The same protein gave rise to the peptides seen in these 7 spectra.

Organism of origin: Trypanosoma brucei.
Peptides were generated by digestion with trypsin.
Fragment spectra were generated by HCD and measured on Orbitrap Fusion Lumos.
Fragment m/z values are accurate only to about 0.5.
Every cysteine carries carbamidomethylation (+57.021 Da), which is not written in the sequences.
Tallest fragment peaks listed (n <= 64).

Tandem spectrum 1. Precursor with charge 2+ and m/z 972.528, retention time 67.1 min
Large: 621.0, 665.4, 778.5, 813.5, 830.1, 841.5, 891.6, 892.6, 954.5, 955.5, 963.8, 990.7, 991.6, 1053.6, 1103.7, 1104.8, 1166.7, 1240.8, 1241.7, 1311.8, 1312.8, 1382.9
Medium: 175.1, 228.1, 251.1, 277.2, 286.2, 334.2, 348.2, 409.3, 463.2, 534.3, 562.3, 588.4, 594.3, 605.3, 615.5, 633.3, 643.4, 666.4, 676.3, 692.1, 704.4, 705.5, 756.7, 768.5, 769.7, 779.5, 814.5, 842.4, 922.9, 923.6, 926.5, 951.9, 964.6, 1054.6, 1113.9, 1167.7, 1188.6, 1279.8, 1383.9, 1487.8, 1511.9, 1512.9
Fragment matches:
- 175.1: y1+ +R
- 409.3: y3+ +FS
- 594.3: y5+ +NA
- 665.4: y6+ +A
- 778.5: y7+ +L
- 891.6: y8+ +I
- 990.7: y9+ +V
- 1103.7: y10+ +L
- 1240.8: y11+ +H
- 621.0: y11++
- 1311.8: y12+ +A
- 1382.9: y13+ +A
- 692.1: y13++
- 1511.9: y14+ +E
- 756.7: y14++
- 830.1: y15++ +F
- 286.2: b3+ +VGE
- 562.3: b5+ +FE
- 633.3: b6+ +A
- 704.4: b7+ +A
- 841.5: b8+ +H
- 954.5: b9+ +L
- 1053.6: b10+ +V
- 1166.7: b11+ +I
- 1279.8: b12+ +L
- 768.5: b15++ +ANA
- 615.5: b6-H2O+
- 534.3: a5+
- 605.3: a6+
- 813.5: a8+
- 926.5: a9+
- 963.8: prec-H2O++
- 666.4: y6+ 13C
- 705.5: b7+ 13C
- 779.5: y7+ 13C
- 842.4: b8+ 13C
- 892.6: y8+ 13C
- 955.5: b9+ 13C
- 991.6: y9+ 13C
- 1054.6: b10+ 13C
- 1104.8: y10+ 13C
- 1167.7: b11+ 13C
- 1241.7: y11+ 13C
- 1312.8: y12+ 13C
- 1383.9: y13+ 13C
- 1512.9: y14+ 13C
Top candidate: VGEFEAAHLVILANAFSR
Confidence: 90%
Other contenders: none

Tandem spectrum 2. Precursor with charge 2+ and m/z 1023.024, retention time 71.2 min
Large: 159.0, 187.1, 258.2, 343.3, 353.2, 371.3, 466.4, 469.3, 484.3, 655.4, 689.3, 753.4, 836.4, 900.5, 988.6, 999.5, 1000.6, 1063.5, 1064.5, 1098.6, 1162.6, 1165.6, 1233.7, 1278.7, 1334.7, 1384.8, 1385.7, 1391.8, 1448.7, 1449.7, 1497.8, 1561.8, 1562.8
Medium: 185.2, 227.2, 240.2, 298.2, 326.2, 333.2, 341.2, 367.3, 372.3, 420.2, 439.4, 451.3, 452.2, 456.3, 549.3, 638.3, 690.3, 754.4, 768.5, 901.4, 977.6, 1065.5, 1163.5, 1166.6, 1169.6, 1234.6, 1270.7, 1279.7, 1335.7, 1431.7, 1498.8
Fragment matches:
- 333.2: y3+ +DAK
- 420.2: y4+ +S
- 549.3: y5+ +E
- 753.4: y7+ +GM[Oxidation]
- 900.5: y8+ +F
- 1063.5: y9+ +Y
- 1162.6: y10+ +V
- 1233.7: y11+ +A
- 1334.7: y12+ +T
- 1448.7: y13+ +N
- 1561.8: y14+ +L
- 187.1: b2+ +SV
- 258.2: b3+ +A
- 371.3: b4+ +L
- 484.3: b5+ +L
- 1431.7: y13-NH3+
- 240.2: b3-H2O+
- 353.2: b4-H2O+
- 466.4: b5-H2O+
- 159.0: a2+
- 343.3: a4+
- 456.3: a5+
- 372.3: b4+ 13C
- 754.4: y7+ 13C
- 901.4: y8+ 13C
- 1163.5: y10+ 13C
- 1234.6: y11+ 13C
- 1335.7: y12+ 13C
- 1449.7: y13+ 13C
- 1562.8: y14+ 13C
Top candidate: SVALLLNTAVYFGM[Oxidation]ESDAK
Confidence: 99%
Other contenders: none

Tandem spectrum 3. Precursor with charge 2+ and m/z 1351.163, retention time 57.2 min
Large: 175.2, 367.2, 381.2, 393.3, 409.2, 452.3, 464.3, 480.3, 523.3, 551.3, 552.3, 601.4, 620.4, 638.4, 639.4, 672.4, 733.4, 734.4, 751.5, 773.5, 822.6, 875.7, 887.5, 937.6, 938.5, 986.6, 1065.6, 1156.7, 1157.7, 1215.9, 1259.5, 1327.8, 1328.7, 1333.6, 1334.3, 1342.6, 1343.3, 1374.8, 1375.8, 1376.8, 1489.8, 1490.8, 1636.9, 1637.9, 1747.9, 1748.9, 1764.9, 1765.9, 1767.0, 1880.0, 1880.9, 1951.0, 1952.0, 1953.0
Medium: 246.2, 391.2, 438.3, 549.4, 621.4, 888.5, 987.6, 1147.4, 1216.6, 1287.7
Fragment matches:
- 175.2: y1+ +R
- 246.2: y2+ +A
- 393.3: y3+ +F
- 464.3: y4+ +A
- 601.4: y5+ +H
- 672.4: y6+ +A
- 773.5: y7+ +T
- 887.5: y8+ +N
- 986.6: y9+ +V
- 1156.7: y11+ +GL
- 1374.8: y13+ +AM[Oxidation]
- 1489.8: y14+ +D
- 1636.9: y15+ +F
- 1764.9: y16+ +Q
- 1880.0: y17+ +D
- 1951.0: y18+ +A
- 1147.4: y22++
- 1215.9: y23++ +H
- 1259.5: y24++ +S
- 409.2: b4+
- 480.3: b5+ +A
- 551.3: b6+ +A
- 638.4: b7+ +S
- 751.5: b8+ +I
- 822.6: b9+ +A
- 937.6: b10+ +D
- 1065.6: b11+ +Q
- 1327.8: b13+ +FD
- 1747.9: y16-NH3+
- 391.2: b4-H2O+
- 620.4: b7-H2O+
- 733.4: b8-H2O+
- 381.2: a4+
- 523.3: a6+
- 1342.6: prec-H2O++
- 552.3: b6+ 13C
- 621.4: b7-H2O+ 13C
- 639.4: b7+ 13C
- 734.4: b8-H2O+ 13C
- 888.5: y8+ 13C
- 938.5: b10+ 13C
- 987.6: y9+ 13C
- 1157.7: y11+ 13C
- 1328.7: b13+ 13C
- 1375.8: y13+ 13C
- 1490.8: y14+ 13C
- 1637.9: y15+ 13C
- 1748.9: y16-NH3+ 13C
- 1765.9: y16+ 13C
- 1880.9: y17+ 13C
- 1952.0: y18+ 13C
Top candidate: LASHAASIADQFDAM[Oxidation]GLVNTAHAFAR
Confidence: 99%
Other contenders: none

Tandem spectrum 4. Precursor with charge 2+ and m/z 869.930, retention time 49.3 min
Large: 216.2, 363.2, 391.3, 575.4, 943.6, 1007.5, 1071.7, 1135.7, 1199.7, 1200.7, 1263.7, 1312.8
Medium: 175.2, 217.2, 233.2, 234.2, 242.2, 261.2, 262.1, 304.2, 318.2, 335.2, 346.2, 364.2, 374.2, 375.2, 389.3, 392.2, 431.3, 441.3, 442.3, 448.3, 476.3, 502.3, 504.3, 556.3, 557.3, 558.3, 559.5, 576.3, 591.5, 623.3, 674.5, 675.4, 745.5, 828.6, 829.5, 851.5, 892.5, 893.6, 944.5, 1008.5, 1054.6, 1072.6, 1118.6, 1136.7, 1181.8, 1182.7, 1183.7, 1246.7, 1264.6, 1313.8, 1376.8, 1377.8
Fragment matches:
- 175.2: y1+ +R
- 304.2: y2+ +E
- 391.3: y3+ +S
- 504.3: y4+ +L
- 575.4: y5+ +A
- 674.5: y6+ +V
- 745.5: y7+ +A
- 892.5: y8+ +M[Oxidation]
- 1007.5: y9+ +D
- 1135.7: y10+ +Q
- 1263.7: y11+ +Q
- 1376.8: y12+ +L
- 216.2: b2+ +TN
- 363.2: b3+ +F
- 476.3: b4+ +L
- 374.2: y3-NH3+
- 558.3: y5-NH3+
- 1118.6: y10-NH3+
- 1246.7: y11-NH3+
- 623.3: y11-H2O++
- 346.2: b3-NH3+
- 335.2: a3+
- 448.3: a4+
- 364.2: b3+ 13C
- 392.2: y3+ 13C
- 675.4: y6+ 13C
- 893.6: y8+ 13C
- 1008.5: y9+ 13C
- 1136.7: y10+ 13C
- 1264.6: y11+ 13C
- 1377.8: y12+ 13C
Top candidate: TNFLQQDM[Oxidation]AVALSER
Confidence: 99%
Other contenders: none

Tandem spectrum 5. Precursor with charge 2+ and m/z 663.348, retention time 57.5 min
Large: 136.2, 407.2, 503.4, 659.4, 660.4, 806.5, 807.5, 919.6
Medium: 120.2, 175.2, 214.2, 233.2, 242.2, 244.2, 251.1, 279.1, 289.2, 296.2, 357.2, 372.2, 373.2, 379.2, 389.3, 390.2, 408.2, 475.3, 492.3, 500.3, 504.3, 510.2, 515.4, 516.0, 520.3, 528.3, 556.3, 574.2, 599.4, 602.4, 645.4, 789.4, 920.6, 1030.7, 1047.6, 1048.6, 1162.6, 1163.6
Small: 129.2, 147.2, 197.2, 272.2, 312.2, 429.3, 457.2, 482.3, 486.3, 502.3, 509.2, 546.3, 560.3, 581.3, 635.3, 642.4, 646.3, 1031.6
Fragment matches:
- 175.2: y1+ +R
- 289.2: y2+ +N
- 390.2: y3+ +T
- 503.4: y4+ +L
- 602.4: y5+ +V
- 659.4: y6+ +G
- 806.5: y7+ +F
- 919.6: y8+ +L
- 1047.6: y9+ +Q
- 1162.6: y10+ +D
- 279.1: b2+ +YD
- 407.2: b3+ +Q
- 520.3: b4+ +L
- 272.2: y2-NH3+
- 372.2: y3-H2O+
- 373.2: y3-NH3+
- 486.3: y4-NH3+
- 642.4: y6-NH3+
- 789.4: y7-NH3+
- 1030.7: y9-NH3+
- 515.4: y9-H2O++
- 389.3: b3-H2O+
- 502.3: b4-H2O+
- 251.1: a2+
- 379.2: a3+
- 492.3: a4+
- 120.2: imm. F
- 408.2: b3+ 13C
- 504.3: y4+ 13C
- 660.4: y6+ 13C
- 807.5: y7+ 13C
- 920.6: y8+ 13C
- 1031.6: y9-NH3+ 13C
- 1048.6: y9+ 13C
- 1163.6: y10+ 13C
Top candidate: YDQLFGVLTNR
Confidence: 99%
Other contenders: none

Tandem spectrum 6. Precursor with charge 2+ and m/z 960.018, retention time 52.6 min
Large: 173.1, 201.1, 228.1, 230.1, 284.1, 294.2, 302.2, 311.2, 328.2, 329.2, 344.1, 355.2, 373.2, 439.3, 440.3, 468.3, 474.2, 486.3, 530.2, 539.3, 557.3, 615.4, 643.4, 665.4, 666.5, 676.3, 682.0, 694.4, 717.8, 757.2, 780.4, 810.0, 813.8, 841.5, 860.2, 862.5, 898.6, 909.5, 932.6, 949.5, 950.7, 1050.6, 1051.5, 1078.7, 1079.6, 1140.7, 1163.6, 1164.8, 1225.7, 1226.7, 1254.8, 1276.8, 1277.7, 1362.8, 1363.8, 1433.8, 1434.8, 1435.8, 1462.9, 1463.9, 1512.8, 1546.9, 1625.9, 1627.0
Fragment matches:
- 294.2: y2+ +FK
- 665.4: y5+ +EEL
- 780.4: y6+ +D
- 1078.7: y9+ +GLK
- 1225.7: y10+ +F
- 1362.8: y11+ +H
- 682.0: y11++
- 1433.8: y12+ +A
- 1546.9: y13+ +L
- 860.2: y15++ +TA
- 909.5: y16++ +V
- 201.1: b2+ +TV
- 302.2: b3+ +T
- 373.2: b4+ +A
- 486.3: b5+ +L
- 557.3: b6+ +A
- 694.4: b7+ +H
- 841.5: b8+ +F
- 898.6: b9+ +G
- 1254.8: b12+ +LKD
- 1512.8: b14+ +EE
- 757.2: b14++
- 1625.9: b15+ +L
- 813.8: b15++
- 284.1: b3-H2O+
- 355.2: b4-H2O+
- 468.3: b5-H2O+
- 676.3: b7-H2O+
- 173.1: a2+
- 1079.6: y9+ 13C
- 1226.7: y10+ 13C
- 1363.8: y11+ 13C
- 1434.8: y12+ 13C
- 1627.0: b15+ 13C
Top candidate: TVTALAHFGLKDEELFK
Confidence: 99%
Other contenders: none

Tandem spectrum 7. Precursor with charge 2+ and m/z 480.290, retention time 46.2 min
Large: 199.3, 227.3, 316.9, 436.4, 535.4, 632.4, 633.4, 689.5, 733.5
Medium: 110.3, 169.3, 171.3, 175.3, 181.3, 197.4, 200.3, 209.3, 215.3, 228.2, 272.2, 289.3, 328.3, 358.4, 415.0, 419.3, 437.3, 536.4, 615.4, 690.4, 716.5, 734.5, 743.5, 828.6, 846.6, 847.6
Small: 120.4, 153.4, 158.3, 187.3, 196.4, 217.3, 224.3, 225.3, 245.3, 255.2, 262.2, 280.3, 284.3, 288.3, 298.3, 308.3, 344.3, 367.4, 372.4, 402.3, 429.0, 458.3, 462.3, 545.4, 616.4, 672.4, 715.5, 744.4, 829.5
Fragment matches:
- 175.3: y1+ +R
- 289.3: y2+ +N
- 436.4: y3+ +F
- 535.4: y4+ +V
- 632.4: y5+ +P
- 316.9: y5++
- 733.5: y6+ +T
- 846.6: y7+ +L
- 227.3: b2+ +IL
- 328.3: b3+ +T
- 158.3: y1-NH3+
- 272.2: y2-NH3+
- 419.3: y3-NH3+
- 615.4: y5-NH3+
- 715.5: y6-H2O+
- 716.5: y6-NH3+
- 828.6: y7-H2O+
- 209.3: b2-H2O+
- 199.3: a2+
- 437.3: y3+ 13C
- 536.4: y4+ 13C
- 616.4: y5-NH3+ 13C
- 633.4: y5+ 13C
- 734.5: y6+ 13C
- 847.6: y7+ 13C
Top candidate: ILTPVFNR
Confidence: 99%
Other contenders: none

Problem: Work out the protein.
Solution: RNA-editing substrate-binding complex 6 protein domain-containing protein (Tb05.26K5.120, Q57ZX7).

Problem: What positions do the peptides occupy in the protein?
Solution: SVALLLNTAVYFGMESDAK (108-126), VGEFEAAHLVILANAFSR (216-233), YDQLFGVLTNR (312-322), TVTALAHFGLKDEELFK (375-391), LASHAASIADQFDAMGLVNTAHAFAR (393-418), TNFLQQDMAVALSER (419-433), ILTPVFNR (463-470).

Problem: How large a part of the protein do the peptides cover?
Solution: That is 114 of 516 residues, so 22%.